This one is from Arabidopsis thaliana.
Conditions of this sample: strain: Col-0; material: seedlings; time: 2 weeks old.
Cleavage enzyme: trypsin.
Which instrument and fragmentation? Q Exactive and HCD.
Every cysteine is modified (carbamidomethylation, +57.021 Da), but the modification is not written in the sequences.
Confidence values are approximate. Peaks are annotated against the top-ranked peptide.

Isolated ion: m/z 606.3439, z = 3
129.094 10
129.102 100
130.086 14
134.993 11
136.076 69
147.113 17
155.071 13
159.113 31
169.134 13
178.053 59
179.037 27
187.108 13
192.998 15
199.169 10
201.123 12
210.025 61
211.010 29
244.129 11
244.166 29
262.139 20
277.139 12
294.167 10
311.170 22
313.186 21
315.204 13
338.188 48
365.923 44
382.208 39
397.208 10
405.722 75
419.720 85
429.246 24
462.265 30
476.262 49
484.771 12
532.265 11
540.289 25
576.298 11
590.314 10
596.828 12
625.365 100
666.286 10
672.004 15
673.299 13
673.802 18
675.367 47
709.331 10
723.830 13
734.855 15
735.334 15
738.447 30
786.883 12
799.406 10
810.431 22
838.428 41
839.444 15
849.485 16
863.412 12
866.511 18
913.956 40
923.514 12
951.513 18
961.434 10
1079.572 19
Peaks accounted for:
- 147.113: y1 +K
- 244.166: y2 +P
- 315.204: y3 +A
- 429.246: y4 +N
- 625.365: y6 +PV
- 313.186: y6^2
- 738.447: y7 +L
- 866.511: y8 +Q
- 294.167: b2 +HR
- 675.367: b6
- 338.188: b6^2
- 838.428: b7 +Y
- 419.720: b7^2
- 951.513: b8 +L
- 476.262: b8^2
- 1079.572: b9 +Q
- 540.289: b9^2
- 596.828: b10^2 +L
- 129.102: y1-H2O
- 130.086: y1-NH3
- 849.485: y8-NH3
- 277.139: b2-NH3
- 810.431: a7
- 923.514: a8
- 311.170: internal PVN
- 382.208: internal LGPN
- 136.076: imm(Y)
Match: HRLGPNYLQLPVNAPK
ID confidence: almost certain, 99%
Chemical formula: C83H133N25O21; Mass error: -0.5 ppm; Matched intensity: 55%; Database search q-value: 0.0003; Observed mass: 1816.010 Da